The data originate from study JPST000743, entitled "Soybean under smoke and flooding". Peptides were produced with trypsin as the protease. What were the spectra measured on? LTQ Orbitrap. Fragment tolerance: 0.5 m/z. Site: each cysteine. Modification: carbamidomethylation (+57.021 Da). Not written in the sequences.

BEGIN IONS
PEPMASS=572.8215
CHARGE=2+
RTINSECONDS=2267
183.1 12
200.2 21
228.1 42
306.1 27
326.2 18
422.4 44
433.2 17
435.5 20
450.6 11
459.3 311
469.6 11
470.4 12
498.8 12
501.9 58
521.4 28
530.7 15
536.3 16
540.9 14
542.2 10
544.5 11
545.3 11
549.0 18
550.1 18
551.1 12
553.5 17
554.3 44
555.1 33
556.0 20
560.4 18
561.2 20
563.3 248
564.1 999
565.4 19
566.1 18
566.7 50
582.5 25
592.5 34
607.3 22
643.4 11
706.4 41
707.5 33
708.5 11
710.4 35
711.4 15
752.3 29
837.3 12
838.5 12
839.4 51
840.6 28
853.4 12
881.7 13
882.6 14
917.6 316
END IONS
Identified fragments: y3 +FQK at 422.4 | y4 +V at 521.4 | y5 +A at 592.5 | y8 +PID at 917.6 | y8++ at 459.3 | b2 +QV at 228.1 | b7-NH3 at 706.4 | a2 at 200.2 | parent-H2O++ at 564.1
First choice: QVPIDAVFQK, almost certain
Modifications: none
Calculated monoisotopic mass: 1143.6288 Da
Precursor error: -0.3 ppm
Intensity explained: 62%
Order not shown by the fragments: Q1-V2, P3-D5, F8-K10